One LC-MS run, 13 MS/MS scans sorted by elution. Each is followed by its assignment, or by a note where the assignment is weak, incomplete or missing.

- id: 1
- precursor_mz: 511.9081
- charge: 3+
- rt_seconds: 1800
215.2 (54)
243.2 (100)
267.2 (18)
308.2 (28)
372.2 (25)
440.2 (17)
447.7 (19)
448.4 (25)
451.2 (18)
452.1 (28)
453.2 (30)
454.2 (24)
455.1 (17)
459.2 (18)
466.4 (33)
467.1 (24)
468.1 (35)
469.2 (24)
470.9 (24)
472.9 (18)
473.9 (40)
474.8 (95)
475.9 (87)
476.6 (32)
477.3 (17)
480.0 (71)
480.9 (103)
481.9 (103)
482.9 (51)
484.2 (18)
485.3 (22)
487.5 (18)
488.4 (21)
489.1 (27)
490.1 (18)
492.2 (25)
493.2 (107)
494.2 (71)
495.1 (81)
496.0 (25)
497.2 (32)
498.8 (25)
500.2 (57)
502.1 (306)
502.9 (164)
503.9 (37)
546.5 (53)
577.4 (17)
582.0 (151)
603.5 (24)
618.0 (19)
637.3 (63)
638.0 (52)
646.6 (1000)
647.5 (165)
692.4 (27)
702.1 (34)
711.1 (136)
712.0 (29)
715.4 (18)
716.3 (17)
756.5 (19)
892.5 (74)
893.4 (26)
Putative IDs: {"LEEAEKAADESE[+57.0215]R": "50%", "LEEAEKAADE[+57.0215]SER": "15%", "LEEAEKAAD[+57.0215]ESER": "5%"}
The fragments leave the site open.
Annotation, taking the likeliest candidate: 646.6 = y11^2+, 582.0 = y10^2+, 711.1 = y12^2+, 481.9 = y8^2+, 243.2 = b2, 215.2 = a2, 546.5 = y9^2+, 692.4 = y5, 372.2 = b3

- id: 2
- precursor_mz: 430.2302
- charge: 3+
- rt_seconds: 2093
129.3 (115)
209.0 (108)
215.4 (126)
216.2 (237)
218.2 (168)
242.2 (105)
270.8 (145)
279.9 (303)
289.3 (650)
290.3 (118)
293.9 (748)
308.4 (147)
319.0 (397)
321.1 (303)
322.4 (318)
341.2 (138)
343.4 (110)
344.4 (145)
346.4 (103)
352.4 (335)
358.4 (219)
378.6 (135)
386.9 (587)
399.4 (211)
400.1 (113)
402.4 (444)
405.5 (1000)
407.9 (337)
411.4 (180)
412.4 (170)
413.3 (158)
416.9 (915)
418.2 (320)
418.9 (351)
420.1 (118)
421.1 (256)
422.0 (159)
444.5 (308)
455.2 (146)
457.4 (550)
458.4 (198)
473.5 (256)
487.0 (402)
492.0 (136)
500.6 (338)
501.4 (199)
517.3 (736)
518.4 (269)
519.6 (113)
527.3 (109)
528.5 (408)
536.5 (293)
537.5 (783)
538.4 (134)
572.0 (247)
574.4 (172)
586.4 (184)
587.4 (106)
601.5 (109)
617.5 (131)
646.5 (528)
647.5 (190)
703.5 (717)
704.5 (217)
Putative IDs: {"SKQLEE[+57.0215]DIAAK": "50%", "SKQLEED[+57.0215]IAAK": "15%", "SKQLE[+57.0215]EDIAAK": "5%"}
The fragments leave the site open.
Annotation, taking the likeliest candidate: 416.9 = y7^2+, 537.5 = y9^2+, 293.9 = b5^2+, 517.3 = y5, 703.5 = y6, 289.3 = y3, 386.9 = b6^2+, 457.4 = b4, 402.4 = y4, 352.4 = y6^2+, 444.5 = b7^2+, 536.5 = b9^2+, 518.4 = y5 13C, 473.5 = y8^2+, 572.0 = b10^2+, 216.2 = b2, 704.5 = y6 13C, 458.4 = b4 13C, 586.4 = b5, 218.2 = y2, 492.0 = b8-H2O^2+, 601.5 = y10^2+

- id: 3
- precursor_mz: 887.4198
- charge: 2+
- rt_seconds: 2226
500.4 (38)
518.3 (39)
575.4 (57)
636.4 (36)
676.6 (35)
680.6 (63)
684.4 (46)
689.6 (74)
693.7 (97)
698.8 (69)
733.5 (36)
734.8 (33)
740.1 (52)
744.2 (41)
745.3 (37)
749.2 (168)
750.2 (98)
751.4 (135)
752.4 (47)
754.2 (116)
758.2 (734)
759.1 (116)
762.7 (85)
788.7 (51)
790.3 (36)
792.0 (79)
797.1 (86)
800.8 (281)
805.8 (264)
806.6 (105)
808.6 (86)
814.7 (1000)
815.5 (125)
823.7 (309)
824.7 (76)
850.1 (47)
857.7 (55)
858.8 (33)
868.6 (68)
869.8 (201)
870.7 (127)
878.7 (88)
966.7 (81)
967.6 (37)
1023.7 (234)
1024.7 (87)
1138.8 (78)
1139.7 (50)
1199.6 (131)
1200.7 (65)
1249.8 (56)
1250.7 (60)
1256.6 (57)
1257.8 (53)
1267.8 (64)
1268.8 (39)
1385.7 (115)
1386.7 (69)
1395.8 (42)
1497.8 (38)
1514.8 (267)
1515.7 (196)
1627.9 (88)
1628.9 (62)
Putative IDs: {"YSQKEDRYE[+57.0215]EEIK": "30%", "YSQKEDRYEE[+57.0215]EIK": "20%", "YSQKED[+57.0215]RYEEEIK": "20%"}
The fragments leave the site open.
Annotation, taking the likeliest candidate: 814.7 = b12^2+, 758.2 = b11^2+, 1514.8 = b11, 1023.7 = y7, 1515.7 = b11 13C, 751.4 = b6, 1385.7 = b10, 693.7 = b10^2+, 1627.9 = b12, 878.7 = parent-H2O^2+, 1024.7 = y7 13C, 797.1 = y12-H2O^2+, 762.7 = y11^2+, 1138.8 = y8, 1386.7 = b10 13C, 1267.8 = y9, 1628.9 = b12 13C, 1250.7 = y9-NH3, 1256.6 = b9, 1249.8 = y9-H2O, 1257.8 = b9 13C, 1139.7 = y8 13C, 752.4 = b6 13C, 1395.8 = y10, 518.3 = y4, 1268.8 = y9 13C, 1497.8 = b11-NH3, 500.4 = y4-H2O, 636.4 = b5, 733.5 = b6-H2O

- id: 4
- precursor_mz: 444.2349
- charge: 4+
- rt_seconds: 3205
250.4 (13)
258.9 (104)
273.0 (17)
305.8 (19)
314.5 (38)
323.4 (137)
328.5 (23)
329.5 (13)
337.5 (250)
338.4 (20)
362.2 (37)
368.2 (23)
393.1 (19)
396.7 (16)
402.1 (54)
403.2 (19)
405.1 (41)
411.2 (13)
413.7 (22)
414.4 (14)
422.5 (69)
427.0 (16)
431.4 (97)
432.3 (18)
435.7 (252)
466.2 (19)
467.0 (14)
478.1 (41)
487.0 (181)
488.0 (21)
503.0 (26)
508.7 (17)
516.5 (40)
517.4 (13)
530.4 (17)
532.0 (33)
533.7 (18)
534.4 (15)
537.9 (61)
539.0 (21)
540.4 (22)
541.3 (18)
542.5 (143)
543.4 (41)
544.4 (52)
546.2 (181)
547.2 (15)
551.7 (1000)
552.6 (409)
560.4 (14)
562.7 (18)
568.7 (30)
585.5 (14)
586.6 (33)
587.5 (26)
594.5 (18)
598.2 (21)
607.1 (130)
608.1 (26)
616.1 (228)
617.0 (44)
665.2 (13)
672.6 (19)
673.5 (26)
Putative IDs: {"C[+57.0215]K[+14.0157]QLEEEQQALQKK": "85%"}
Annotation: 551.7 = y9^2+, 337.5 = b5^2+, 616.1 = y10^2+, 487.0 = y8^2+, 542.5 = y9-H2O^2+, 607.1 = y10-H2O^2+, 258.9 = y4^2+, 431.4 = b3, 422.5 = y7^2+, 544.4 = b4, 516.5 = y4, 673.5 = b5, 432.3 = b3 13C, 517.4 = y4 13C

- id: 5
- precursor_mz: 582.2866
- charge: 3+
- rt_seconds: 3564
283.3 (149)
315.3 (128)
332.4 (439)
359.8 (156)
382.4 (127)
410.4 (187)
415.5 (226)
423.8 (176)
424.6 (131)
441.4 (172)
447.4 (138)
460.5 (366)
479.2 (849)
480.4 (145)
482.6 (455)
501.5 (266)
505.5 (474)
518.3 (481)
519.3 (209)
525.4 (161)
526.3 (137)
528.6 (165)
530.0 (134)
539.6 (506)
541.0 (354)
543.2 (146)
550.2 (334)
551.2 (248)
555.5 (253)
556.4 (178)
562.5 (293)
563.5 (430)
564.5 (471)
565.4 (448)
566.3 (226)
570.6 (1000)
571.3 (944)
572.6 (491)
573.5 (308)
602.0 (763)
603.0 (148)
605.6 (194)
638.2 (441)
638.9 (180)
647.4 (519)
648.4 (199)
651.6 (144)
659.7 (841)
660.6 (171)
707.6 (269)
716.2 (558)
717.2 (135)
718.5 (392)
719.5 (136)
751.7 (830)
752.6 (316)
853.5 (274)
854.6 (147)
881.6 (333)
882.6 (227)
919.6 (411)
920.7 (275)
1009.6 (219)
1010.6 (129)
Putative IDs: {"ENAIDRAEQAEADK[+57.0215]K": "30%", "ENALDRAEQAEADK[+57.0215]K": "30%", "ENAIDRAEQAEAD[+57.0215]KK": "15%"}
Annotation, taking the likeliest candidate: 659.7 = y11^2+, 751.7 = y13^2+, 602.0 = y10^2+, 716.2 = y12^2+, 647.4 = y5, 539.6 = y14^3+, 518.3 = y4, 332.4 = y2, 718.5 = y6, 550.2 = b10^2+, 1009.6 = b9-H2O, 519.3 = y4 13C, 648.4 = y5 13C, 605.6 = b11-H2O^2+, 423.8 = y7^2+, 441.4 = b8-H2O^2+, 525.4 = b5-H2O, 359.8 = y6^2+, 543.2 = b5, 447.4 = y3, 719.5 = y6 13C, 1010.6 = b9-H2O 13C, 315.3 = b3 or y2-NH3

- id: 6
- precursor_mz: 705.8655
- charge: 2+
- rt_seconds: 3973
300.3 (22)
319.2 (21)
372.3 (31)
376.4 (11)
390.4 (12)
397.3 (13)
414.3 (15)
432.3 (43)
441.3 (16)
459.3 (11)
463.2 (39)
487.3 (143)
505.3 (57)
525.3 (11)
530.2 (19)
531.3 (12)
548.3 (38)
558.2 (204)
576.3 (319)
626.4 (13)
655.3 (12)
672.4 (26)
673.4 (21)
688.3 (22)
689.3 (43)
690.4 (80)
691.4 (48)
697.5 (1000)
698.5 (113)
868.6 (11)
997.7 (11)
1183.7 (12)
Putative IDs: {"QVE[+57.0215]EELTHLQK": "65%", "[+57.0215]-QVEEELTHLQK": "5%"}
The fragments leave the site open.
Annotation, taking the likeliest candidate: 672.4 = b5, 397.3 = b3-NH3

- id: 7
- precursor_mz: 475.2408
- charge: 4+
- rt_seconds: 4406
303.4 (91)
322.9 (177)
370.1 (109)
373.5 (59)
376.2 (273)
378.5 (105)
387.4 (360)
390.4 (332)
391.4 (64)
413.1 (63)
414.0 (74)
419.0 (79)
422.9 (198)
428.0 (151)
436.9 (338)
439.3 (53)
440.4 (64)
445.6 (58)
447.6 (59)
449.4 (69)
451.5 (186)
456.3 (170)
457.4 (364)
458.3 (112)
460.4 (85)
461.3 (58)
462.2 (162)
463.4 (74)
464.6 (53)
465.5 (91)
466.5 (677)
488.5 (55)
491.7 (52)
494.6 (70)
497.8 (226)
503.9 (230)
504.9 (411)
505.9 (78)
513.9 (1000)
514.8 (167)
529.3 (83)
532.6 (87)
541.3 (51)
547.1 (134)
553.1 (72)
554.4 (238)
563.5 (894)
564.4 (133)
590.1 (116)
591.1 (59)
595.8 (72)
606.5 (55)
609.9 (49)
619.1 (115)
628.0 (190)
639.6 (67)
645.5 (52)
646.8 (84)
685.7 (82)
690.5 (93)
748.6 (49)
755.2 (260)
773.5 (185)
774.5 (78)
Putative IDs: not identified

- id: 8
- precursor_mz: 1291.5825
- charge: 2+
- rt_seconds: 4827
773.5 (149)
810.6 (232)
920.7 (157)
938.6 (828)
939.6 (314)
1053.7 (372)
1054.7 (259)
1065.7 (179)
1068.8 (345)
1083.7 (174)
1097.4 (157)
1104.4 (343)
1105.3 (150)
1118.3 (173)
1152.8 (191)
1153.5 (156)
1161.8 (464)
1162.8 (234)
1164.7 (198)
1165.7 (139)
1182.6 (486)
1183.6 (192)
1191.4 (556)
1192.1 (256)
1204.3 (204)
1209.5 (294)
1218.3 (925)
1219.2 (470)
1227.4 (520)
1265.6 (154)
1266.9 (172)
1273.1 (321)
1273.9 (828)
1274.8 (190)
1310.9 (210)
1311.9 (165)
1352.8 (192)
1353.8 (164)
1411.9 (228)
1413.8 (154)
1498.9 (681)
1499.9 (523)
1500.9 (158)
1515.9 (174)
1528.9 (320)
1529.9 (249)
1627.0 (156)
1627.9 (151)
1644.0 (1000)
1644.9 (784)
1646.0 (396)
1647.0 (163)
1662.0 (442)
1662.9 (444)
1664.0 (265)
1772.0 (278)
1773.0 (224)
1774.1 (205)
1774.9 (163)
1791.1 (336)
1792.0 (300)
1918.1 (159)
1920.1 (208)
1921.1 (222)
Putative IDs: {"SLM[+15.9949]AS[+27.9949]EEEYSTKEDKYEEEIK": "50%", "[+27.9949]-SLM[+15.9949]ASEEEYSTKEDKYEEEIK": "10%", "S[+27.9949]LM[+15.9949]ASEEEYSTKEDKYEEEIK": "10%"}
The fragments leave the site open.
Annotation, taking the likeliest candidate: 938.6 = y7, 1498.9 = y12, 1499.9 = y12 13C, 1662.9 = y13 13C, 1662.0 = y13, 1053.7 = y8, 1791.1 = y14, 939.6 = y7 13C, 1792.0 = y14 13C, 1054.7 = y8 13C, 1529.9 = b13, 810.6 = y6, 1411.9 = y11, 1921.1 = y15 13C, 1310.9 = y10, 1920.1 = y15, 1164.7 = y9-H2O, 1118.3 = y18^2+, 1311.9 = y10 13C, 920.7 = y7-H2O, 1153.5 = b10-H2O

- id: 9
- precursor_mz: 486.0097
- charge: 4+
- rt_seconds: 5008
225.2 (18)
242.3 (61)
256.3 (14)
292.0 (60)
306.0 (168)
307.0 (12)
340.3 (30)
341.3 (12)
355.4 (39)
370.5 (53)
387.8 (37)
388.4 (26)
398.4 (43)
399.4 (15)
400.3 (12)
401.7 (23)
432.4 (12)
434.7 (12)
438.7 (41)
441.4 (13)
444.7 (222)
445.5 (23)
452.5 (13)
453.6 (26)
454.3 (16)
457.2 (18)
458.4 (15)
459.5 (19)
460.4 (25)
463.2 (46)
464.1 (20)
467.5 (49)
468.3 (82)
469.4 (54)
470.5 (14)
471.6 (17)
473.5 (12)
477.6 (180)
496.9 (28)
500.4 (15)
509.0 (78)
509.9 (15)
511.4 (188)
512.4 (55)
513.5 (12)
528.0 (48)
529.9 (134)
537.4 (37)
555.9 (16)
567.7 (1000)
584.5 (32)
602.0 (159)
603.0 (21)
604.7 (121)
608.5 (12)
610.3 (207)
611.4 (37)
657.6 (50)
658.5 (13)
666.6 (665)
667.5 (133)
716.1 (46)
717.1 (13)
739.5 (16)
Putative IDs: {"RIQLVEE[+57.0215]ELDRAQER": "45%", "RIQLVEEE[+57.0215]LDRAQER": "25%"}
The fragments leave the site open.
Annotation, taking the likeliest candidate: 666.6 = y10^2+, 444.7 = y7^2+ or y10^3+, 610.3 = b5, 511.4 = b4, 477.6 = y11^3+, 306.0 = b5^2+, 602.0 = y9^2+, 509.0 = y8^2+, 242.3 = a2, 512.4 = b4 13C, 528.0 = b8^2+, 716.1 = y11^2+, 398.4 = b3, 611.4 = b5 13C, 584.5 = b9^2+, 399.4 = b3 13C

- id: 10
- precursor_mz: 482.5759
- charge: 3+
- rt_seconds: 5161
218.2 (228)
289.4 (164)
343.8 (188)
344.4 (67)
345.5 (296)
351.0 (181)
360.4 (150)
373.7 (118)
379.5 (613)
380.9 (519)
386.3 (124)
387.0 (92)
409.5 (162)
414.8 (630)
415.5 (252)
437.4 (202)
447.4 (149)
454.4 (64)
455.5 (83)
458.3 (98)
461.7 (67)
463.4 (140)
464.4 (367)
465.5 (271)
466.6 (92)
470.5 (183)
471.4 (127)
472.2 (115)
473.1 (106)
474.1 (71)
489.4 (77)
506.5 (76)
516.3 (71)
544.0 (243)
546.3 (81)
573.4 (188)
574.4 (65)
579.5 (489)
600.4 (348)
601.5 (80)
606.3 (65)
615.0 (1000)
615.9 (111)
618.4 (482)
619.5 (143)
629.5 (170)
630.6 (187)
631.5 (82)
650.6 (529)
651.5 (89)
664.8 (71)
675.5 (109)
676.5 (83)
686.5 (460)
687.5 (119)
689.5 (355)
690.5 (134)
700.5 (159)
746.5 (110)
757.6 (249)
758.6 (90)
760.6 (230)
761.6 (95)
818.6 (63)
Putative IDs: {"AED[+57.0215]SLLAAEEAAAK": "35%", "AE[+57.0215]DSLLAAEEAAAK": "30%", "[+57.0215]-AEDSLLAAEEAAAK": "5%"}
The fragments leave the site open.
Annotation, taking the likeliest candidate: 615.0 = b12^2+, 414.8 = b8^2+, 379.5 = b7^2+, 650.6 = b13^2+, 380.9 = y8^2+, 579.5 = b11^2+, 618.4 = y6, 686.5 = b6, 689.5 = y7, 345.5 = y7^2+, 757.6 = b7, 544.0 = b10^2+, 760.6 = y8, 218.2 = y2, 437.4 = y9^2+, 573.4 = b5, 470.5 = b9-H2O^2+, 289.4 = y3, 360.4 = y4, 619.5 = y6 13C, 690.5 = y7 13C, 687.5 = b6 13C, 761.6 = y8 13C, 758.6 = b7 13C, 489.4 = y5, 574.4 = b5 13C

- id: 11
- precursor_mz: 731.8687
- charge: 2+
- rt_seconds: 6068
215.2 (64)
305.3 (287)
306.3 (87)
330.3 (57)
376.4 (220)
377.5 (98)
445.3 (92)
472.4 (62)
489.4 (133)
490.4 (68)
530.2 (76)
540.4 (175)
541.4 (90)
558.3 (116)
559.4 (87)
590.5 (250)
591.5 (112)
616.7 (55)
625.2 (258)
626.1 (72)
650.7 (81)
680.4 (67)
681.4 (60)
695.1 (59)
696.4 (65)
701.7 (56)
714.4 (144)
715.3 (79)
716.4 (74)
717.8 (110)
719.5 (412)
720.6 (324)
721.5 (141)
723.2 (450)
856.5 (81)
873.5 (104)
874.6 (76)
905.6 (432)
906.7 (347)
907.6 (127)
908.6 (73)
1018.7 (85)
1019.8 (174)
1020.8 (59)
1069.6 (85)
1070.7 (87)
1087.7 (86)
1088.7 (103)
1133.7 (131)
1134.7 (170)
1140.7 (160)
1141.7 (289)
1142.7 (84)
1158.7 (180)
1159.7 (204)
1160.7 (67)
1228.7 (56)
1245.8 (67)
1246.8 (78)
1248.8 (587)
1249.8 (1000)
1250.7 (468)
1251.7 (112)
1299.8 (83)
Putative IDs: {"TIDDLE[+57.0215]ETLASAK": "75%"}
Annotation: 1248.8 = y11, 723.2 = parent-H2O^2+, 905.6 = y8, 719.5 = y7, 305.3 = y3, 590.5 = y6, 376.4 = y4, 1158.7 = b10, 540.4 = b5-H2O, 1140.7 = b10-H2O, 489.4 = y5, 1133.7 = y10, 558.3 = b5, 591.5 = y6 13C, 873.5 = b7, 445.3 = b4, 1087.7 = b9, 1018.7 = y9, 1069.6 = b9-H2O, 1245.8 = b11, 215.2 = b2, 472.4 = y5-NH3, 330.3 = b3, 1228.7 = b11-NH3

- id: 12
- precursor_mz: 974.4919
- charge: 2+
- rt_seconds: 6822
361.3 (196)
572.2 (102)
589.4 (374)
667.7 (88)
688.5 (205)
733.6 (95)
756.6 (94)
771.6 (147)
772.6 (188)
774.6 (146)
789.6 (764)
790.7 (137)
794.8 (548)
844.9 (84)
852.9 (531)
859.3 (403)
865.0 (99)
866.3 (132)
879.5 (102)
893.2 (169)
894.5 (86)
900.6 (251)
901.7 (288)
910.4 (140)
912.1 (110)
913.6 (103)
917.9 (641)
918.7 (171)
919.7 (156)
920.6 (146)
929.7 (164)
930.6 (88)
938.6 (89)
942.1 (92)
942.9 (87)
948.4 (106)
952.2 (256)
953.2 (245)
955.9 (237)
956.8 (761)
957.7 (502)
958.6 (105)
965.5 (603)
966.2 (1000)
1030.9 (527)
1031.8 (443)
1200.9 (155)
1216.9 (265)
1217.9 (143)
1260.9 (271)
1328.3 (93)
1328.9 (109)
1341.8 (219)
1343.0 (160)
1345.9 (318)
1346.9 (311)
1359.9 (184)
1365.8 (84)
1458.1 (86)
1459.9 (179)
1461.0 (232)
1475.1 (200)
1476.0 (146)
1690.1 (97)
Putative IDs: {"C[+57.0215]AELEEE[+57.0215]LKTVTNNLK": "65%", "C[+57.0215]AELEE[+57.0215]ELKTVTNNLK": "10%"}
The fragments leave the site open.
Annotation, taking the likeliest candidate: 789.6 = y7, 917.9 = y8, 965.5 = parent-H2O^2+, 794.8 = y13^2+, 1030.9 = y9, 859.3 = y14^2+, 589.4 = y5, 1345.9 = y11, 1346.9 = y11 13C, 1260.9 = b10, 1216.9 = y10, 900.6 = b7-H2O, 1461.0 = b12, 1341.8 = b11-H2O, 688.5 = y6, 1475.1 = y12, 361.3 = b3, 772.6 = y7-NH3, 1359.9 = b11, 771.6 = y7-H2O, 1476.0 = y12 13C, 1217.9 = y10 13C, 790.7 = y7 13C, 1328.9 = y11-NH3

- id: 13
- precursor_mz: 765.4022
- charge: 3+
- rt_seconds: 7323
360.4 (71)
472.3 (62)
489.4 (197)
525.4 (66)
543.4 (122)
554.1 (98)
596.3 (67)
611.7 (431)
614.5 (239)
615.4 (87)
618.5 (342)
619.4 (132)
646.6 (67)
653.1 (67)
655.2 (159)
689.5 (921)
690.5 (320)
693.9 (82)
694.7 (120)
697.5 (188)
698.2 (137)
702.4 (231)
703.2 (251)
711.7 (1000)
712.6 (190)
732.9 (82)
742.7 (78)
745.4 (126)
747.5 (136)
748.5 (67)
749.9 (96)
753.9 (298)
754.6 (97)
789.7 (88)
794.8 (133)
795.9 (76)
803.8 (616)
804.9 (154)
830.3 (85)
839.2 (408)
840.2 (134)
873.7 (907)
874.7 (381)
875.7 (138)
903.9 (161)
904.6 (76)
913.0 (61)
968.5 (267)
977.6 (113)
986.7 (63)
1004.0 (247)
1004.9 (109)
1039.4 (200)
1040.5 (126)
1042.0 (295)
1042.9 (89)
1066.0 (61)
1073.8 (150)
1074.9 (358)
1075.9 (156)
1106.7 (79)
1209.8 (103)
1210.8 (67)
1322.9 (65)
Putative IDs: {"VLE[+57.0215]ELHKAEDSLLAAEEAAAK": "15%", "VLEE[+57.0215]LHKAEDSLLAAEEAAAK": "15%", "VLEELH[+57.0215]KAEDSLLAAEEAAAK": "15%", "VLEELHKAED[+57.0215]SLLAAEEAAAK": "10%"}
The fragments leave the site open.
Annotation, taking the likeliest candidate: 711.7 = b12^2+, 689.5 = y7, 873.7 = y9, 803.8 = b14^2+, 611.7 = b10^2+, 839.2 = b15^2+, 874.7 = y9 13C, 1074.9 = b20^2+, 618.5 = y6, 690.5 = y7 13C, 1042.0 = y19^2+, 1039.4 = b19^2+, 489.4 = y5, 903.9 = b16^2+, 655.2 = b11^2+, 1073.8 = y11, 619.4 = y6 13C, 977.6 = b8, 830.3 = b15-H2O^2+, 1106.7 = b9, 360.4 = y4, 986.7 = y10, 472.3 = y5-NH3

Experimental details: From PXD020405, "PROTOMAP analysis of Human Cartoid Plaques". organism=Homo sapiens. Experimental condition: material: carotid atherosclerotic plaque tissue; clinical group: carotid atherosclerosis; method: SDS-PAGE in-gel tryptic digest, label-free LC-MS/MS; fraction: gel band 14. Protease used: trypsin. Fragmentation technique: CID. The fragment scans are low resolution (about ±0.5 m/z).